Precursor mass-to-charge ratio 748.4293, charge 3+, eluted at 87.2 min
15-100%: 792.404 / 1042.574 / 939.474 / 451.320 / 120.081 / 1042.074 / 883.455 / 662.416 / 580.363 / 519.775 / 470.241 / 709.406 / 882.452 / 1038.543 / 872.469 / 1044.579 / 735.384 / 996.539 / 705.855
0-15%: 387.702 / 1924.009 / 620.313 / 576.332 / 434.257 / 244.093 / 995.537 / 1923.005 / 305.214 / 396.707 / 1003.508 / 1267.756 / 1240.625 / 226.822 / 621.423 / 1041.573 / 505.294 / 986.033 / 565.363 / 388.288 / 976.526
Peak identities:
m/z 621.423: y3 +GK(+304.21)I
m/z 1267.756: y9
m/z 434.257: b1 +(+304.21)-E
m/z 620.313: b3 +GE
m/z 792.404: b5 +AT
m/z 976.526: b7 +LA
m/z 305.214: cleaved tag
Leading candidate: (+304.21)-EGEATLAPSLDLVGK(+304.21)I with a sodium ion in place of a proton (+21.982 Da); the site is not settled, 0.40
Neutral mass: 2242.266 Da

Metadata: The proteins underwent trypsin digestion. Note that the instrument was Orbitrap Fusion Lumos.